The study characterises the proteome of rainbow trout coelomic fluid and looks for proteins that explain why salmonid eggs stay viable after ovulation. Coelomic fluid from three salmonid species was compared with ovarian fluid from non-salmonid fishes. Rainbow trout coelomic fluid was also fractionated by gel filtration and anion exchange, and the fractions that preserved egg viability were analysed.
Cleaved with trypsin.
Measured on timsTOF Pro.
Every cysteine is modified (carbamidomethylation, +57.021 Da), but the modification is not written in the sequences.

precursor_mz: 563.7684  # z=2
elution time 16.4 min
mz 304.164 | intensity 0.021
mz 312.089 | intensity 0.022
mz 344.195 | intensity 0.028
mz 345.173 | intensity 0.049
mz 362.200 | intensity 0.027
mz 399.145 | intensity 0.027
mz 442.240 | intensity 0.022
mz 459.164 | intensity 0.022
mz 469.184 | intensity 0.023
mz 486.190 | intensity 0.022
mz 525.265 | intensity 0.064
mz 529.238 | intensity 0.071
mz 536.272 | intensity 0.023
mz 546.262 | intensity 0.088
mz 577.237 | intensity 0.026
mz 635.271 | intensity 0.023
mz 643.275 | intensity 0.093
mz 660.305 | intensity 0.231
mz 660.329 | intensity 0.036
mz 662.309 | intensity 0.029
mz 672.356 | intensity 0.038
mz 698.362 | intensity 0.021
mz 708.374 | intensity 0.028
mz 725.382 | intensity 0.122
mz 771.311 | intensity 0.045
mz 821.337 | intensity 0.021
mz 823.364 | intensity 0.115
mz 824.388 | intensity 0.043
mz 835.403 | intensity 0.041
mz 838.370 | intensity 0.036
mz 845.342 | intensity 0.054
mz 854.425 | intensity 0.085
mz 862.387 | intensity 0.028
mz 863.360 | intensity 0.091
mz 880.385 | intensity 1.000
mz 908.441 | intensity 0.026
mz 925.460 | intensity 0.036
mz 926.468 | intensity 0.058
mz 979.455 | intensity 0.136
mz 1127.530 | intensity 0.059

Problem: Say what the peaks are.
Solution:
546.262 → y4+
660.305 → y5+ +N
880.385 → y7+ +GY
979.455 → y8+ +V
304.164 → b3+ +FVG
823.364 → b7+
529.238 → y4-NH3+
643.275 → y5-NH3+
862.387 → y7-H2O+
863.360 → y7-NH3+
486.190 → int NNQE

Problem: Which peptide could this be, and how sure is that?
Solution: FVGYNNQER (prob. 99%)
Further peaks fit a co-eluting peptide: AEAESLYQSK (2+, m/z 563.27): y3+ 362.200, y4+ 525.265, y6+ 725.382, y7+ 854.425, y8+ 925.460